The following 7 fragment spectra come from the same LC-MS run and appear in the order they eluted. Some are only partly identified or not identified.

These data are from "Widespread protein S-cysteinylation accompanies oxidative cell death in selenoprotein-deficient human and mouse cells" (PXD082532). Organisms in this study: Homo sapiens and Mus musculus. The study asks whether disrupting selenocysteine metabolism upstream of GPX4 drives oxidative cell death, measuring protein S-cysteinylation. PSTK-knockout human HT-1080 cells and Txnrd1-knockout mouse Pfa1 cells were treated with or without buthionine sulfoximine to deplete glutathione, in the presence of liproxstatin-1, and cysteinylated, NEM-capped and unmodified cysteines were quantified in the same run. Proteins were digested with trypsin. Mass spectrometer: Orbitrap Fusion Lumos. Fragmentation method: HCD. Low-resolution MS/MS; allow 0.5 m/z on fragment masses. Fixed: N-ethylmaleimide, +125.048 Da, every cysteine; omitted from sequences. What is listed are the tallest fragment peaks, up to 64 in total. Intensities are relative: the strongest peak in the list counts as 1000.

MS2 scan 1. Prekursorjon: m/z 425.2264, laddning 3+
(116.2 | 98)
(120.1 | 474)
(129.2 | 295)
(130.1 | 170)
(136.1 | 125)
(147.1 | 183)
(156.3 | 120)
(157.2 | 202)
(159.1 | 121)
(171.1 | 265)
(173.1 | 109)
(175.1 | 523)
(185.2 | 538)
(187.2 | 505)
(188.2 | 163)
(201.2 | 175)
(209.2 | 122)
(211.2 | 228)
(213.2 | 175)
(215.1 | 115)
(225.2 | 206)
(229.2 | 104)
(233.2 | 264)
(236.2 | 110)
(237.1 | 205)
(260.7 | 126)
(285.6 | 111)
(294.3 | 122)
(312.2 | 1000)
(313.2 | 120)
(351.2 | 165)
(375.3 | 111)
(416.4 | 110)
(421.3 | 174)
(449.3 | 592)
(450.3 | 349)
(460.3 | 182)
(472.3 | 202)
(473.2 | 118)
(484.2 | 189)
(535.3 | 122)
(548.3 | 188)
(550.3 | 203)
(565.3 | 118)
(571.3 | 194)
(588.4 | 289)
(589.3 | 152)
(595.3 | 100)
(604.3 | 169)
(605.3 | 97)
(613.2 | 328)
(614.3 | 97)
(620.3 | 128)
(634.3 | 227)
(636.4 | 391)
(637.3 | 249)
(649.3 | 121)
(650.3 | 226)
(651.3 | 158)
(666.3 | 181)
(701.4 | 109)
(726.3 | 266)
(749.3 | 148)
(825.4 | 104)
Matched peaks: 175.1 [y_1 +R], 484.2 [y_4 +GDH], 613.2 [y_5 +E], 726.3 [y_6 +I], 825.4 [y_7 +V], 213.2 [b_2 +[+26.0157]-VS], 449.3 [b_4 +VH], 225.2 [b_4 2+], 548.3 [b_5 +V], 550.3 [b_10 2+], 185.2 [a_2], 421.3 [a_4], 312.2 [y_2 or b_3], 614.3 [y_5 isotope]
Candidates, best first: {"[+26.0157]-VSVHVIEGDHR": "90%"}
Modified residues: an acetaldehyde adduct on the N-terminus
Monoisotopic mass: 1272.6575 Da

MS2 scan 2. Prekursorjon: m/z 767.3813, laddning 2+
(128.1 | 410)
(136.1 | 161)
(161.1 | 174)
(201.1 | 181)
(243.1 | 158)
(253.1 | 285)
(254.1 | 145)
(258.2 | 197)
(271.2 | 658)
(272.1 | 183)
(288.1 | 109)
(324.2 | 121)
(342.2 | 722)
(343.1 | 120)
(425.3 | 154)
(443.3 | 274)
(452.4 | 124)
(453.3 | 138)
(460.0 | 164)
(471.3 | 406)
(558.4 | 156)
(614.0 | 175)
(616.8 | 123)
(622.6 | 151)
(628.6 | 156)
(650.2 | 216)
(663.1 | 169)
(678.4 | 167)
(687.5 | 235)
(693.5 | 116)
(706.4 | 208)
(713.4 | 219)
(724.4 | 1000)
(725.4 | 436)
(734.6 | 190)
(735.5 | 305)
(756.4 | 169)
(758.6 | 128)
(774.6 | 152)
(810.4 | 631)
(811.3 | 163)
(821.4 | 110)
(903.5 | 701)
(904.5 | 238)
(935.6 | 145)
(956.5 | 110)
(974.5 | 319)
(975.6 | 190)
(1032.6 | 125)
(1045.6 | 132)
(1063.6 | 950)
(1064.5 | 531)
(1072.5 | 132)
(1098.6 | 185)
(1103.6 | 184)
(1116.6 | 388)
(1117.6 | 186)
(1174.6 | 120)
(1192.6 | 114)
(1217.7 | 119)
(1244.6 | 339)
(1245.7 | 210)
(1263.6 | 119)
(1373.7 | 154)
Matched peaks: 161.1 [y_2 +AA], 713.4 [y_7], 810.4 [y_8 +P], 1063.6 [y_10 +PR], 1192.6 [y_11 +E], 1263.6 [y_12 +A], 271.2 [b_2 +[+42.0106]-LD], 342.2 [b_3 +A], 471.3 [b_4 +E], 724.4 [b_6 +PR], 821.4 [b_7 +P], 1116.6 [b_10 +PPT], 1244.6 [b_11 +Q], 1373.7 [b_12 +E], 687.5 [b_12 2+], 1045.6 [y_10-H2O], 1174.6 [y_11-H2O], 253.1 [b_2-H2O], 324.2 [b_3-H2O], 453.3 [b_4-H2O], 706.4 [b_6-H2O], 1098.6 [b_10-H2O], 128.1 [a_1], 243.1 [a_2], 443.3 [a_4], 758.6 [p-H2O 2+], 725.4 [b_6 isotope], 811.3 [y_8 isotope], 1064.5 [y_10 isotope], 1117.6 [b_10 isotope], 1245.7 [b_11 isotope]
Candidates, best first: {"[+42.0106]-LDAEPRPPPTQEAA": "85%"}
Modified residues: acetylation on the N-terminus
Monoisotopic mass: 1532.7471 Da

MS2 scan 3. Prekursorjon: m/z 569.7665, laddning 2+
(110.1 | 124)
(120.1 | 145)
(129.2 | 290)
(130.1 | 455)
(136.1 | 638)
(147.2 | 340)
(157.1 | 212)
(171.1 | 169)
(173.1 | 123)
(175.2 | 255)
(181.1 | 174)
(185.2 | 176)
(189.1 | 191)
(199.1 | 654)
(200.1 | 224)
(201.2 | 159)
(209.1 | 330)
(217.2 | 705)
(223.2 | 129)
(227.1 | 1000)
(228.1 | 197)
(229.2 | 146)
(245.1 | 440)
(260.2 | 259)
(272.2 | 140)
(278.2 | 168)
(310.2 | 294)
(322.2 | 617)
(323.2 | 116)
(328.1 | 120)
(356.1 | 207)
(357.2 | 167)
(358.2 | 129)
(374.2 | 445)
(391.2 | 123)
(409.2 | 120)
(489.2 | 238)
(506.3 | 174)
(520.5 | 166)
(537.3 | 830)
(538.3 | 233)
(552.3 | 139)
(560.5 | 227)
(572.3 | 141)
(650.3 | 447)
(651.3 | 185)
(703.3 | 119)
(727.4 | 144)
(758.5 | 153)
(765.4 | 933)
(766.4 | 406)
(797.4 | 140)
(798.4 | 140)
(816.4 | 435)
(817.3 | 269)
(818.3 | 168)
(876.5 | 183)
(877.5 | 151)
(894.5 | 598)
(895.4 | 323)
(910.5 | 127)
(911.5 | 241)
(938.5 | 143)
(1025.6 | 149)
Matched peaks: 147.2 [y_1 +K], 260.2 [y_2 +L], 374.2 [y_3 +N], 537.3 [y_4 +Y], 650.3 [y_5 +I], 765.4 [y_6 +D], 894.5 [y_7 +E], 245.1 [b_2 +[+42.0106]-DS], 489.2 [b_4 +ED], 129.2 [y_1-H2O], 876.5 [y_7-H2O], 227.1 [b_2-H2O], 356.1 [b_3-H2O], 130.1 [a_1], 217.2 [a_2], 136.1 [immonium Y], 538.3 [y_4 isotope], 651.3 [y_5 isotope], 766.4 [y_6 isotope], 895.4 [y_7 isotope]
Candidates, best first: {"[+42.0106]-DSEDIYNLK": "80%"}

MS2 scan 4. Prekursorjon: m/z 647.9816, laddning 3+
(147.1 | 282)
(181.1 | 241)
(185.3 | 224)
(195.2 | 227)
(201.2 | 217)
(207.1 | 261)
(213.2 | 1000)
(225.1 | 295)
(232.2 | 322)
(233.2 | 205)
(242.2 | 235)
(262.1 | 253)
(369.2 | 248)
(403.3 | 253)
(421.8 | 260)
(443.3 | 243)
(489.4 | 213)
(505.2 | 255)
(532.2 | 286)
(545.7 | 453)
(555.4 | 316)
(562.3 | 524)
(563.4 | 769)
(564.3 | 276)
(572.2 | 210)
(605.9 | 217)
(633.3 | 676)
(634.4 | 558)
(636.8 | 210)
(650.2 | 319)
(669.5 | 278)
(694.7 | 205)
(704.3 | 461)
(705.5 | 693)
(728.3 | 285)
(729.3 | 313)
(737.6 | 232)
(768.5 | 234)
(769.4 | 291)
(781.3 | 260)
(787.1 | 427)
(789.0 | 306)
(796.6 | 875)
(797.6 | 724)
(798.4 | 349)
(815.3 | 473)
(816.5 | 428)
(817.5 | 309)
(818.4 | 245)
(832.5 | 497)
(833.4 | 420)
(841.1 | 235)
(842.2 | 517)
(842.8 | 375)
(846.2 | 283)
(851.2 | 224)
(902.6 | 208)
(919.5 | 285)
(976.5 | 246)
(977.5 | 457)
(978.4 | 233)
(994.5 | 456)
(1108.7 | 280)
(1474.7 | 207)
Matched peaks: 232.2 [y_2 +GR], 563.4 [y_5 +TDD], 919.5 [y_9], 572.2 [y_11 2+ +SH], 737.6 [y_15 2+], 787.1 [y_16 2+ +V], 851.2 [y_17 2+ +Q], 242.2 [b_2 +[+43.0058]-VV], 781.3 [b_8-H2O], 564.3 [y_5 isotope]
Candidates, best first: {"[+43.0058]-VVQVSAGDSHTAALTDDGR": "80%"}

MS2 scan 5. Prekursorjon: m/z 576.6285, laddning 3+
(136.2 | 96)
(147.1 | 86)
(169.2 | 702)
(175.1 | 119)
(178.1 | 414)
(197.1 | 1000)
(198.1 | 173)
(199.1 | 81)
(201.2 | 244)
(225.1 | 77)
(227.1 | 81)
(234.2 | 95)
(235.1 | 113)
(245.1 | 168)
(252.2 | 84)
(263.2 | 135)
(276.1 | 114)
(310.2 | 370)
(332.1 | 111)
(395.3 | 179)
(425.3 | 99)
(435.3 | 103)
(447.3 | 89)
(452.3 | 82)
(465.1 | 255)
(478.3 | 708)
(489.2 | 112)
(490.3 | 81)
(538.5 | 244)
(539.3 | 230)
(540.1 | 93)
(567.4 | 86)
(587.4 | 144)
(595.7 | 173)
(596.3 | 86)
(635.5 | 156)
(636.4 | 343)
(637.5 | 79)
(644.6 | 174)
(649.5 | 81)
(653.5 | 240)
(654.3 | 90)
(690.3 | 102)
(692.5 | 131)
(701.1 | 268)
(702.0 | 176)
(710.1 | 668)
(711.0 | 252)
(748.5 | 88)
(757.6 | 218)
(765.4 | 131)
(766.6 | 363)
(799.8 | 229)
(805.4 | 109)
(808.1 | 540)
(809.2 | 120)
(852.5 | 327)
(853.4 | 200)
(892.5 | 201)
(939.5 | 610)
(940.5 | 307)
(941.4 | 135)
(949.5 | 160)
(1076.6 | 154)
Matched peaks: 175.1 [y_1 +R], 276.1 [y_2 +T], 489.2 [y_4 +NV], 245.1 [y_4 2+], 636.4 [y_5 +F], 765.4 [y_6 +E], 852.5 [y_7 +S], 939.5 [y_8 +S], 1076.6 [y_9 +H], 595.7 [y_10 2+ +N], 653.5 [y_11 2+ +D], 710.1 [y_12 2+ +L], 766.6 [y_13 2+ +L], 197.1 [b_2 +[+26.0157]-LG], 310.2 [b_3 +L], 757.6 [y_13-H2O 2+], 169.2 [a_2], 395.3 [b_7 2+ or a_4], 637.5 [y_5 isotope], 853.4 [y_7 isotope], 940.5 [y_8 isotope]
Candidates, best first: {"[+26.0157]-LGLLDNHSSEFNVTR": "85%"}
Modified residues: an acetaldehyde adduct on the N-terminus
Monoisotopic mass: 1726.8638 Da

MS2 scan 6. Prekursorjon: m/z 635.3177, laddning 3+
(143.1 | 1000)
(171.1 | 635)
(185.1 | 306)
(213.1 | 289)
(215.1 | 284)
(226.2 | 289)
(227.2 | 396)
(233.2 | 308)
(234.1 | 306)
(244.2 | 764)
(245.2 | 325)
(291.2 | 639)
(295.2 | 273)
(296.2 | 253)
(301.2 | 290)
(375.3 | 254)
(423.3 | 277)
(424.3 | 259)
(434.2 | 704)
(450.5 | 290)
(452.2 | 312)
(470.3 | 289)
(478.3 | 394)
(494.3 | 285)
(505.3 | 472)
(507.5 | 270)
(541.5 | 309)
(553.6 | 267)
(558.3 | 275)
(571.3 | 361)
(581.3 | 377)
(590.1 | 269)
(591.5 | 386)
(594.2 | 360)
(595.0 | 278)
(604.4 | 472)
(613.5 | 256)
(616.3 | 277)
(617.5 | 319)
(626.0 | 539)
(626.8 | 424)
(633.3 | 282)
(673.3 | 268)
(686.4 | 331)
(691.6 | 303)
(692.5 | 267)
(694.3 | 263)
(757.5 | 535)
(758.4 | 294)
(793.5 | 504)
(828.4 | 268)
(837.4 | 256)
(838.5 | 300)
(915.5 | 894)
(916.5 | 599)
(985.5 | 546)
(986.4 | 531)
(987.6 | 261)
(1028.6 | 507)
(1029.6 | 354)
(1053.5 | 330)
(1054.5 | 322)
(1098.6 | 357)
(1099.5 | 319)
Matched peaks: 234.1 [y_2 +SK], 686.4 [y_6], 757.5 [y_7 +A], 828.4 [y_8 +A], 915.5 [y_9 +S], 1028.6 [y_10 +L], 793.5 [y_15 2+], 434.2 [b_3 +[+42.0106]-IYD], 505.3 [b_4 +A], 633.3 [b_5 +Q], 301.2 [b_2-H2O], 616.3 [b_5-NH3], 291.2 [a_2], 758.4 [y_7 isotope], 916.5 [y_9 isotope], 1029.6 [y_10 isotope]
Candidates, best first: {"[+42.0106]-IYDAQNELSAATHLTSK": "90%"}
Modified residues: acetylation on the N-terminus
Monoisotopic mass: 1902.9323 Da

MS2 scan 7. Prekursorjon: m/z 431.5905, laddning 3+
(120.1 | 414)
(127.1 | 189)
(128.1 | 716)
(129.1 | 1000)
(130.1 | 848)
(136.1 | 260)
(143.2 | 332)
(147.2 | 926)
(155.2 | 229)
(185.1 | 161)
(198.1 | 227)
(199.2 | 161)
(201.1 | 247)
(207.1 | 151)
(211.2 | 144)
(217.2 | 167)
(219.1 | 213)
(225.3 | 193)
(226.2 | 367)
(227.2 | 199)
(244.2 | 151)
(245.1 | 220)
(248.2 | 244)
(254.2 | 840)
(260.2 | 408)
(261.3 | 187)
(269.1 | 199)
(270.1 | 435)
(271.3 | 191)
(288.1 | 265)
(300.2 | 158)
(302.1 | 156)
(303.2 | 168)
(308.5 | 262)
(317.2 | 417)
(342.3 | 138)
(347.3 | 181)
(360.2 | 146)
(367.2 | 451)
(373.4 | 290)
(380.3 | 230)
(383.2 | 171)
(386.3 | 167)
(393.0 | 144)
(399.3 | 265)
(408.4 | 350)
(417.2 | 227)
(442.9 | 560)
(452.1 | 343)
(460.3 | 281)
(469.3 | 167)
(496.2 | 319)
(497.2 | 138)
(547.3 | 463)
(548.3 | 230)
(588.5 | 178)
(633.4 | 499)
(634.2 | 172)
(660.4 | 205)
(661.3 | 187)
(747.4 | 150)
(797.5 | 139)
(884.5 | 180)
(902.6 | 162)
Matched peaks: 147.2 [y_1 +K], 260.2 [y_2 +I], 460.3 [y_4 +SL], 547.3 [y_5 +S], 660.4 [y_6 +I], 797.5 [y_7 +H], 399.3 [y_7 2+], 254.2 [b_2 +[+26.0157]-VQ], 367.2 [b_3 +I], 496.2 [b_4 +E], 633.4 [b_5 +H], 317.2 [b_5 2+], 417.2 [b_7 2+ +IS], 129.1 [y_1-H2O], 408.4 [b_7-H2O 2+], 226.2 [a_2], 497.2 [b_4 isotope], 634.2 [b_5 isotope]
Candidates, best first: {"[+26.0157]-VQIEHISSLIK": "90%"}
Modified residues: an acetaldehyde adduct on the N-terminus
Monoisotopic mass: 1291.7500 Da